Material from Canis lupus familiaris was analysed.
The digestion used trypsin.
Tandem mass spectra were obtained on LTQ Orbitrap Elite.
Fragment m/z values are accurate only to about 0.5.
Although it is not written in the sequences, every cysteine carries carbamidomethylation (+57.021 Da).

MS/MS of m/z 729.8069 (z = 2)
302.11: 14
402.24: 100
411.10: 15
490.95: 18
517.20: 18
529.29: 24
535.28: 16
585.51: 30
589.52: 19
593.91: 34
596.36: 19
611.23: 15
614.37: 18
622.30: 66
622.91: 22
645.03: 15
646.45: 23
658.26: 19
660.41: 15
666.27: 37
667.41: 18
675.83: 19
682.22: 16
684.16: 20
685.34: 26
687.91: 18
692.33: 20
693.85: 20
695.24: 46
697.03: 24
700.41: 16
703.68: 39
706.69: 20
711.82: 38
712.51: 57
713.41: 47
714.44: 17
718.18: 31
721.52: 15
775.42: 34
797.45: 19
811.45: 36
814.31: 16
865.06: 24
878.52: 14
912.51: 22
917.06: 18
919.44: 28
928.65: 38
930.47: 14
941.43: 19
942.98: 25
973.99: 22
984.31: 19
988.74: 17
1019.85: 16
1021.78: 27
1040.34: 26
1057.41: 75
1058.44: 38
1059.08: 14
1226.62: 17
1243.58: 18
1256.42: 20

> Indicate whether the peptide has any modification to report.
No modification to report.

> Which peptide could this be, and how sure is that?
- SQGCNHEEDAGVR (0.99)

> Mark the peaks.
m/z 402.24: y4
m/z 517.20: y5
m/z 646.45: y6
m/z 775.42: y7
m/z 912.51: y8
m/z 593.91: y10^2+
m/z 1243.58: y11
m/z 622.30: y11^2+
m/z 684.16: b6
m/z 1057.41: b9
m/z 666.27: b6-H2O
m/z 1040.34: b9-NH3
m/z 529.29: b5-H2O or b9^2+
m/z 667.41: b6-H2O isotope
m/z 1058.44: b9 isotope

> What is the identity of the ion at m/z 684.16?
m/z 684.16 corresponds to b6, i.e. the first 6 residues (SQGCNH), charge 1+.

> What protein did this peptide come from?
Lysyl oxidase homolog (A0A8C0TG60), residues 442 to 454 (shared; other genes: 3).